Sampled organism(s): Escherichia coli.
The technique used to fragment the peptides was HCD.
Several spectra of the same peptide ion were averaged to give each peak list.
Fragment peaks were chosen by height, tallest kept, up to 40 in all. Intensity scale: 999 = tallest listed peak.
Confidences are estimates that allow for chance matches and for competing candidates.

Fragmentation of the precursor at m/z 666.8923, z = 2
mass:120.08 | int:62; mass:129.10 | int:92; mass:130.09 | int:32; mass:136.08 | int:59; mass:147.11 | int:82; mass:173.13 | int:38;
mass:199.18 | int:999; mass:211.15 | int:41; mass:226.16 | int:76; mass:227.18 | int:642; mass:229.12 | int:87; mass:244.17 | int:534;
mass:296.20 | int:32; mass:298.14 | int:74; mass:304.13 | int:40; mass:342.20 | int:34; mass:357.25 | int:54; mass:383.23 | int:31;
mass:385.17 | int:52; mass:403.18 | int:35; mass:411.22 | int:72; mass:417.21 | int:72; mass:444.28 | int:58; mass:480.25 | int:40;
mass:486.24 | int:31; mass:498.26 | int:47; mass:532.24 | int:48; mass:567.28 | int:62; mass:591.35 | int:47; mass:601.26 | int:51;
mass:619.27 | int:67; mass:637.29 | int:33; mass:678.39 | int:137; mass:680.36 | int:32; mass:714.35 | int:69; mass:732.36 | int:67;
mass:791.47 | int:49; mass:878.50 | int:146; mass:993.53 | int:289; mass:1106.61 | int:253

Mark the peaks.
147.11	y1
244.17	y2
357.25	y3
444.28	y4
591.35	y5
678.39	y6
791.47	y7
878.50	y8
993.53	y9
1106.61	y10
227.18	b2
129.10	y1-H2O
130.09	y1-NH3
226.16	y2-H2O
199.18	a2
211.15	int(IP)
229.12	int(ID)
342.20	int(LID)
403.18	int(DSLS)
120.08	imm(F)

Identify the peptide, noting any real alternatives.
  LLIDSLSFSIPK (prob. 99%)

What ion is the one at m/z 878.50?
m/z 878.50 corresponds to y8, i.e. the last 8 residues (SLSFSIPK), charge 1+.

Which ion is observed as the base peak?
That peak, m/z 199.18, is a2: the first 2 residues (LL), charge 1+, minus CO.

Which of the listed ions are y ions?
y1, y2, y3, y4, y5, y6, y7, y8, y9 and y10.

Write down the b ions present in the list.
b2.